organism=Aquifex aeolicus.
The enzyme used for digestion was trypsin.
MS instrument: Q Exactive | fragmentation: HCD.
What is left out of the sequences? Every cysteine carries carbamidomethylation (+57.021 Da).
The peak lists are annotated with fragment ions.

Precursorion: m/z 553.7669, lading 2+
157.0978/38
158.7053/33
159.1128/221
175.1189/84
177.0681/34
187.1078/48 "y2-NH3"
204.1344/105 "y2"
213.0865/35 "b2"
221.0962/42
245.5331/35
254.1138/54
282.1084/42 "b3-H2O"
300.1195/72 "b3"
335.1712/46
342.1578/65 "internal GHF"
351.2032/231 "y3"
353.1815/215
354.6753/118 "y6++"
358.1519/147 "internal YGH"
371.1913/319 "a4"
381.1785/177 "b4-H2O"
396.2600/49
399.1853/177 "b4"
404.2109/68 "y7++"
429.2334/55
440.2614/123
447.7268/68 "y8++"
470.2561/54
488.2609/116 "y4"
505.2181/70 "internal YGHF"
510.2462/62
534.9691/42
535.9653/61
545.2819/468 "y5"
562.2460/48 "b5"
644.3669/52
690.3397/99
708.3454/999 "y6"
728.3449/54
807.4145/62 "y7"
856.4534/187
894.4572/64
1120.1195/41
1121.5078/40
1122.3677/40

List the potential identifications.
[Gln->pyro-Glu]-QTSVYGHFGK, near certain

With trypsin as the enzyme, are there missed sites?
Missed cleavages: none.